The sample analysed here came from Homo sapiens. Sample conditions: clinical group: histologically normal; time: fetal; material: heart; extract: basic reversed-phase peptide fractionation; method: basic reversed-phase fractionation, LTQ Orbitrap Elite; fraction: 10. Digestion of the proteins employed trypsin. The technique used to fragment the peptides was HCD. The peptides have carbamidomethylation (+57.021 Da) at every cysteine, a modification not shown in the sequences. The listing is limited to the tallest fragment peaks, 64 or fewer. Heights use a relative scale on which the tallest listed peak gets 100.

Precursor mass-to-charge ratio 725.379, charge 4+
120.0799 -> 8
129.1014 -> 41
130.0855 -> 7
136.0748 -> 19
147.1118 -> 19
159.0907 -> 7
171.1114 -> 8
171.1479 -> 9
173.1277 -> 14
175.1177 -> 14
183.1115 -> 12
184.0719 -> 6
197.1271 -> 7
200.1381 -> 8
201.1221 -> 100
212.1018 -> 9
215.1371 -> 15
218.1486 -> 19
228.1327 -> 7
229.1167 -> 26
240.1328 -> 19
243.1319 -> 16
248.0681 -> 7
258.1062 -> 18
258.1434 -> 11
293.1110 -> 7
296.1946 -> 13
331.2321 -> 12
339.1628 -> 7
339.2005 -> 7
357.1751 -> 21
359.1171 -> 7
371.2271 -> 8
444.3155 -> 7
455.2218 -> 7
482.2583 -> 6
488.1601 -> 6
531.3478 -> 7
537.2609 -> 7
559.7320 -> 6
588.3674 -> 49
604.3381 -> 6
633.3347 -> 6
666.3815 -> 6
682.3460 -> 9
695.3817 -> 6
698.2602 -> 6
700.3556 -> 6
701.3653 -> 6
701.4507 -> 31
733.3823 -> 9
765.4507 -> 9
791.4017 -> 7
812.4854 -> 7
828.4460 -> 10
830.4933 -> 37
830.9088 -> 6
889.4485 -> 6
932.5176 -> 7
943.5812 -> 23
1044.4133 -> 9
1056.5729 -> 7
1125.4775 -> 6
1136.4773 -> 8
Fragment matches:
a2 201.1221
y6 588.3674
y1-H2O 129.1014
y8 830.4933
y7 701.4507
b2 229.1167
y9 943.5812
b3 357.1751
y1 147.1118
y2 218.1486
int KE-H2O 240.1328
int QE 258.1062
int LE 243.1319
int LE-CO 215.1371
y3 331.2321
int KE 258.1434
b9 1044.4133
int AV 171.1114
int LGSL 371.2271
y2-H2O 200.1381
y5 531.3478
y1-NH3 130.0855
y4 444.3155
y8-H2O 812.4854
int END 359.1171
int VQ 228.1327
b3-H2O 339.1628
int ENDE 488.1601
b6-NH3 698.2602
Top candidate: DIQENDEEAVQVKEQSILELGSLLAK
Assignment confidence: 90%
PTMs: none
Molecular formula: C124H208N32O47
Intensity explained: 66%
Cleavages seen: 12 of 25
Precursor neutral mass: 2897.487 Da
Residues the ladder does not order: D1-I2, E4-A9, V10-I17